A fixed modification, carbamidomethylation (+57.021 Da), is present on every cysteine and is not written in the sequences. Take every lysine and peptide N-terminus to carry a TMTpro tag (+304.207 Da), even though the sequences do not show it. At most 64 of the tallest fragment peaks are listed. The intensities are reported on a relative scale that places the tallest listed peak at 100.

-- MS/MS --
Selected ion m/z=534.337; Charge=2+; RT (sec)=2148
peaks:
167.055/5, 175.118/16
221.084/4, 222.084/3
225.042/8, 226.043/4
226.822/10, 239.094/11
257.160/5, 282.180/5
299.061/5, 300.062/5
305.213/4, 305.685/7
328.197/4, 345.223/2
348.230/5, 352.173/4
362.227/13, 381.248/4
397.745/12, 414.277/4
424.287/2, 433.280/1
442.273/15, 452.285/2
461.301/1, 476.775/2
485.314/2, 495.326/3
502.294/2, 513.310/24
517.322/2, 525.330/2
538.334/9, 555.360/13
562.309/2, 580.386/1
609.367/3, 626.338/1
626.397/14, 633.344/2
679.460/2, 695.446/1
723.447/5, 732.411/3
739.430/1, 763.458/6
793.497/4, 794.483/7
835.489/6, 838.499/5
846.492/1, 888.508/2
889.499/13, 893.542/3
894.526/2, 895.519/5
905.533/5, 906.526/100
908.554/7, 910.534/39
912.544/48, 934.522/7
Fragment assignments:
175.12,y1
257.16,y2-NH3
282.18,internal-APL
305.21,tag ion
328.20,y3-NH3
345.22,y3
362.23,b4^2
381.25,internal-PLAV
397.75,b5^2
414.28,a1
442.27,b1
485.31,a2
513.31,b2
525.33,p-H2O^2
538.33,y5-NH3
555.36,y5
609.37,y6-NH3
626.40,y6
695.45,a4
723.45,b4
794.48,b5
893.54,b6
Peptide: HAPLAVR
Estimated probability: 95%
Modifications: only the fixed ones | Calculated monoisotopic mass: 1066.6572 Da | Matched intensity: 32% | Order not fixed by the main ion series: P3-L4

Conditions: Proteolysis was carried out with trypsin. The peptides were measured on Orbitrap Fusion Lumos.